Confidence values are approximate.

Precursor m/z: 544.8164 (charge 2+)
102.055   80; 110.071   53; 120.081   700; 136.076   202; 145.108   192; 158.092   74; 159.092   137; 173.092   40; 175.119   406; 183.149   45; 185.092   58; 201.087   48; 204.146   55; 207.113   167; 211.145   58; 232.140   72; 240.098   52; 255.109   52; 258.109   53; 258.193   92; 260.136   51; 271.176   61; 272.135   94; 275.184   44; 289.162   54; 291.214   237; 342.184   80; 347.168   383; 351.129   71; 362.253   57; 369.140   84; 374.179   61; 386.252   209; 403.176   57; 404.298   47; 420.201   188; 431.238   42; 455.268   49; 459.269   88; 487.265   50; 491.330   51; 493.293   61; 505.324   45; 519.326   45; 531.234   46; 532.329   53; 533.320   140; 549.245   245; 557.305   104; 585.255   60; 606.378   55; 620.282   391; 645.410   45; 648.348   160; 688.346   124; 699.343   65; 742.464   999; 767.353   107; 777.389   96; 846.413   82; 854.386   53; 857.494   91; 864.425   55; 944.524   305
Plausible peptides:
1. (itraq4)-SDPIMLLR	confident, 99%
Modified residues: an iTRAQ 4-plex tag on the N-terminus; Formula: C45[13C]3H85N12[15N]O13S; Theoretical neutral mass: 1087.6182 Da; Precursor error: +0.1 ppm; Explained intensity: 34%; Bond coverage: 6 of 7; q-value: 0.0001; Observed mass: 1087.618 Da; Stretches of unproven order: none
Matched peaks:
742.464,y6
175.119,y1
347.168,b2
145.108,whole tag
688.346,b5
557.305,b4
857.494,y7
342.184,PIM internal
158.092,y1-17
232.140,b1
271.176,y2-17
204.146,a1
532.329,y4
455.268,PIML internal
645.410,y5

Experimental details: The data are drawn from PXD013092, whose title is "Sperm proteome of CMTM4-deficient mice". Sampled organism(s): Mus musculus. Experimental condition: material: sperm; itraq mix: Cmtm4 knockout and wild type. The proteins underwent trypsin digestion. What were the spectra measured on? Q Exactive.